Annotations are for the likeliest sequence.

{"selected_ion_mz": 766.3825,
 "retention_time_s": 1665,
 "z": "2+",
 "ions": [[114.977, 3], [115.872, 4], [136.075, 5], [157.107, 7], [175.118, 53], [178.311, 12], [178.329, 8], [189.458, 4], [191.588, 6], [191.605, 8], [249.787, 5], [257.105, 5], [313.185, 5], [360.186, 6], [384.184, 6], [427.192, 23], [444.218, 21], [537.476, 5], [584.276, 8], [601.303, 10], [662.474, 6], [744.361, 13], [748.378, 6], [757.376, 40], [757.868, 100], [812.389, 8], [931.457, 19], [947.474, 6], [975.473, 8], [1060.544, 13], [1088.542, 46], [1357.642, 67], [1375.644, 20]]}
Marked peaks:
m/z 136.08: imm(Y)
m/z 157.11: y(1)-H2O
m/z 175.12: y(1)
m/z 427.19: y(4)-NH3
m/z 444.22: y(4)
m/z 584.28: b(5)-NH3
m/z 601.30: b(5)
m/z 757.38: precursor-H2O++
m/z 757.87: precursor-NH3++
m/z 812.39: b(7)
m/z 931.46: y(8)
m/z 1060.54: a(9)
m/z 1088.54: b(9)
m/z 1357.64: b(12)
m/z 1375.64: y(12)
Peptide call: RSQTQPNYLPGDR (very high, 99%)
Error: -2.3 ppm | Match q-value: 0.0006 | Measured neutral mass: 1530.750 Da | Order taken from the database: S2-Q5, P6-N7, Y8-L9, P10-D12

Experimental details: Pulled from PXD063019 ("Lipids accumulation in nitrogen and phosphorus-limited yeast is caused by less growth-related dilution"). The study covers Yarrowia lipolytica and Rhodotorula toruloides. Experimental condition: strain: IFO0880; material: cells; method: label-free data-dependent acquisition, Orbitrap Fusion Lumos. Proteins were digested with trypsin. Fragment ions were generated by HCD.